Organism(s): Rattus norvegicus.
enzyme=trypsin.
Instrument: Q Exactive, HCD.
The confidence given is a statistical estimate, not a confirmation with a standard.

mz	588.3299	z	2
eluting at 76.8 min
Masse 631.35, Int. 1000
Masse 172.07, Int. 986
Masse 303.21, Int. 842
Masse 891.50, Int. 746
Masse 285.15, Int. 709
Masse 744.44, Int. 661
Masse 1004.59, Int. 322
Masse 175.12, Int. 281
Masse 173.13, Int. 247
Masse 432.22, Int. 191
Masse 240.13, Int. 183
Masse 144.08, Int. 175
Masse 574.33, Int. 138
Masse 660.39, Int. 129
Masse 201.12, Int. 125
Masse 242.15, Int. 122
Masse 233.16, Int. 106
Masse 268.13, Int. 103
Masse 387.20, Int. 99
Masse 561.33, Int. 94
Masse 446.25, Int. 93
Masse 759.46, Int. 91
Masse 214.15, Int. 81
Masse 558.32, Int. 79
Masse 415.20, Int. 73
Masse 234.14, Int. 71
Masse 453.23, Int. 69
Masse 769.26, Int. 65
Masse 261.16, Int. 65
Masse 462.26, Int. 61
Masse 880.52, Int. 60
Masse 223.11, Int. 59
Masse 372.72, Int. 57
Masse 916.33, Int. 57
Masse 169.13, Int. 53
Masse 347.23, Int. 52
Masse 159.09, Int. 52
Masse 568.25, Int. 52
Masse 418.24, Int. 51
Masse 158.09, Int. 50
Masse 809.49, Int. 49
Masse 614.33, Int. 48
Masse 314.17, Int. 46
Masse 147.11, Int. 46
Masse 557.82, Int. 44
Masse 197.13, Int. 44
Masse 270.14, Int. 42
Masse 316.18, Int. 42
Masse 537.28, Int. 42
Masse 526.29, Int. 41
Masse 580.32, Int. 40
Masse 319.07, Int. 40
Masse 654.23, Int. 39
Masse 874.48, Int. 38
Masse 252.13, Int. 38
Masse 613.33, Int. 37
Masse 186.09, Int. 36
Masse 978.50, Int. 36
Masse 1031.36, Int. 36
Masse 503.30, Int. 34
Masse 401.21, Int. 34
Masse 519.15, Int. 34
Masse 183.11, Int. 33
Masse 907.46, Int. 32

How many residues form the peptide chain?
It has 10 residues.

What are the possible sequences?
[+43.0058]-QIFLGGVDKR
Reliability: very likely, 90%
Next best: none

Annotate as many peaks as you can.
a1+ 144.08
y1-NH3+ 158.09
b1+ 172.07
y1+ 175.12
int IF-CO 233.16
int IF 261.16
b2-NH3+ 268.13
b2+ 285.15
y2+ 303.21
y6++ 316.18
y7++ 372.72
y3-NH3+ 401.21
b3-NH3+ 415.20
y3+ 418.24
b3+ 432.22
y8++ 446.25
y5+ 574.33
y6-NH3+ 614.33
y6+ 631.35
y7+ 744.44
y8-NH3+ 874.48
y8+ 891.50
y9+ 1004.59

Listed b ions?
b1, b2 and b3.

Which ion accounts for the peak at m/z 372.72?
The ion observed at m/z 372.72 is y7++. It represents the last 7 residues (LGGVDKR), charge 2+.

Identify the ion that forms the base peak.
That peak, m/z 631.35, is y6+: the last 6 residues (GGVDKR), charge 1+.

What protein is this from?
ADP/ATP translocase 2 (Slc25a5, Q09073), residues 97 to 106; number of other genes with the same peptide: 1.